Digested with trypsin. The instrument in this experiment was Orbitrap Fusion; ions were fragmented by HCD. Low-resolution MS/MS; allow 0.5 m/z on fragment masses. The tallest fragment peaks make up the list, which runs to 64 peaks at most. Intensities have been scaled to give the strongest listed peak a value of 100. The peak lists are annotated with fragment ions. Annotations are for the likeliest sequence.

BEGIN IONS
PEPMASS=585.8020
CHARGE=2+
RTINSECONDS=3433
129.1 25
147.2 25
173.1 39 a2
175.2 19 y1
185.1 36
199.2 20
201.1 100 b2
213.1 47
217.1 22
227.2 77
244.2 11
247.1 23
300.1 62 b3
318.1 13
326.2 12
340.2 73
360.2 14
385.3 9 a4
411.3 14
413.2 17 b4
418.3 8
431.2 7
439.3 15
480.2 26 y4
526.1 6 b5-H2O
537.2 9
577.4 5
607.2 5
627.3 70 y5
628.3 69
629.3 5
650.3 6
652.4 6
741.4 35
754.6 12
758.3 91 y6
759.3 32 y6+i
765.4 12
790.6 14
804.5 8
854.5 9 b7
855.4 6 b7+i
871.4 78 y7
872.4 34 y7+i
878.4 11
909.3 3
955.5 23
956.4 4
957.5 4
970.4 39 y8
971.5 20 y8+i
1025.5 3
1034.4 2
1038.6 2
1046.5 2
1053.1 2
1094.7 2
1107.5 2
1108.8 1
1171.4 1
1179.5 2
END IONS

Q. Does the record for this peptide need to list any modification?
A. No, none to report.

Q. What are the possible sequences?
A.
  AEVLMFYAAR	0.99

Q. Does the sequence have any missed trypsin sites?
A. The peptide contains none.